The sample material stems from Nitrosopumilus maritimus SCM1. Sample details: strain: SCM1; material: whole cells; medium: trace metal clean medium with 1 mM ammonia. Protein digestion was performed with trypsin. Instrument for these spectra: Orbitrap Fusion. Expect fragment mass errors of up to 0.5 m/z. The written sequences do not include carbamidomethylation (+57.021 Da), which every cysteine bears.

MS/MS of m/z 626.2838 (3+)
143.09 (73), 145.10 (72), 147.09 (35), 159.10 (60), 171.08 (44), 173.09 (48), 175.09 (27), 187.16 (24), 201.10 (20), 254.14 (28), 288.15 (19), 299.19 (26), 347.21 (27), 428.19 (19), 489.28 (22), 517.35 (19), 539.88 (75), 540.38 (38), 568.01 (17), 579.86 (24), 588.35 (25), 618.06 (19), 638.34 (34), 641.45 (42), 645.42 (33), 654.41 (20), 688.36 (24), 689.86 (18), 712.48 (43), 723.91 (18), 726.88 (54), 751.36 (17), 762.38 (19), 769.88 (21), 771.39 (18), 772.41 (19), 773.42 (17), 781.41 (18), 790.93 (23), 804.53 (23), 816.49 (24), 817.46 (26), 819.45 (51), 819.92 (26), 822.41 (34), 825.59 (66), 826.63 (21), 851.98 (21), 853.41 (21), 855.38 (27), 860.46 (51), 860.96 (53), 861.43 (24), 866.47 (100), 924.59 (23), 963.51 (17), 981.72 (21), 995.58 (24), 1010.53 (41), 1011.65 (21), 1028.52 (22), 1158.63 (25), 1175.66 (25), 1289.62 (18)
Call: TAYYTWQM(+15.99)GQAEFHK
Confidence: 90%
Formula: C86H117N21O25S | Precursor mass error: +2.4 ppm | Bond coverage: 7 of 14 | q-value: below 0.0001 | Residues the ladder does not order: T1-A2, T5-Q7, G9-E12, F13-H14
Fragment matches:
| m/z | ion |
|---|---|
| 147.09 | y1 +K |
| 816.49 | y7 |
| 963.51 | y8 +M(+15.99) |
| 689.86 | y11++ +TWQ |
| 771.39 | y12++ +Y |
| 173.09 | b2 +TA |
| 723.91 | b12++ |
| 762.38 | y12-H2O++ |
| 145.10 | a2 |
| 159.10 | imm(W) |